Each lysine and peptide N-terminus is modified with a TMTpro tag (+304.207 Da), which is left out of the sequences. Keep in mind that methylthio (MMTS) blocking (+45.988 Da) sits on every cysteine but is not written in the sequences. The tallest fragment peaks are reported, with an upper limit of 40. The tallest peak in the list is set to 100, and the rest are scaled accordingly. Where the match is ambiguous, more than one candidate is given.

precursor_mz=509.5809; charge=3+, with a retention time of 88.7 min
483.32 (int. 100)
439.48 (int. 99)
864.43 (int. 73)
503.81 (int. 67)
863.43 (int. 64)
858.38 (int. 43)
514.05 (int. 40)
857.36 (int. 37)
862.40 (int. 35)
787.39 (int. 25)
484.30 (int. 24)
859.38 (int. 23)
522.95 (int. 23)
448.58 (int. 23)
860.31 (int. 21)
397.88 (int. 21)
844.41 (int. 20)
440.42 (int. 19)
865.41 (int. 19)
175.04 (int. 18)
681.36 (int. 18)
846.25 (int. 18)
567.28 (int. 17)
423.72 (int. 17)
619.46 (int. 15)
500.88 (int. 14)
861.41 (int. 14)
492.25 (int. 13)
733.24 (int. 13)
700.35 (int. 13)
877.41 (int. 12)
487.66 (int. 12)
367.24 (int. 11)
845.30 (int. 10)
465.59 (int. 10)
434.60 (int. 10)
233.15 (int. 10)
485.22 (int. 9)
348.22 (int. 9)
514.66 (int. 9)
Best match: NCLLTCPGPGR (confidence 0.90)
Mods: only the fixed ones
Calculated monoisotopic mass: 1525.7198 Da
Cleavages seen: 5 of 10
Protein match: ALK tyrosine kinase receptor (ALK, Q9UM73)
Residues: 1254-1264
Identified fragments: 175.04 = y1, 367.24 = y7^2+, 423.72 = y8^2+, 439.48 = b5-18^2+, 448.58 = b5^2+, 483.32 = y5, 484.30 = y5 isotope, 503.81 = prec-18^3+, 514.05 = b6-18^2+, 522.95 = b6^2+, 681.36 = b3, 733.24 = y7, 846.25 = y8, 877.41 = b5-18

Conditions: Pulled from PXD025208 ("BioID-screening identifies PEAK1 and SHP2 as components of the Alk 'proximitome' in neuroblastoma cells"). organism=Homo sapiens. Cleavage enzyme: trypsin. Instrument: Orbitrap Fusion Lumos; fragmentation: CID. Fragment tolerance: 0.5 m/z.